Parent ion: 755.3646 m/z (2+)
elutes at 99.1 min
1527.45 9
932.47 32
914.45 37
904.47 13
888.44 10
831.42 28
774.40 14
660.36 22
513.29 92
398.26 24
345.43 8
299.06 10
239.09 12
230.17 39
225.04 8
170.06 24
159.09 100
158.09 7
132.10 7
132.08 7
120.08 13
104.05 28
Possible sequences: {"(tmt)-PADFNGTWEML": "near certain"}
PTMs: a TMT 6/10/11-plex tag on the N-terminus | Calculated mass: 1508.7173 Da | From protein: Cellular retinol-binding protein type II (rbp2a, Q8UVG6) | Residues: 2-12 | Organism: Danio rerio | Observed mass: 1508.715 Da
Interpreted peaks: 104.05 M immonium, 120.08 F immonium, 132.10 y1, 159.09 W immonium, 230.17 intact tag, 398.26 b2, 513.29 b3, 660.36 b4, 774.40 b5, 831.42 b6, 904.47 a7, 914.45 b7-H2O, 932.47 b7

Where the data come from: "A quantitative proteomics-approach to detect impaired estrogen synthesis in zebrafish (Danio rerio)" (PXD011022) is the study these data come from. The sample was obtained from Danio rerio. The sample: material: liver; time: 21 days exposure. Protease: trypsin. Measurements were performed with Q Exactive as the instrument.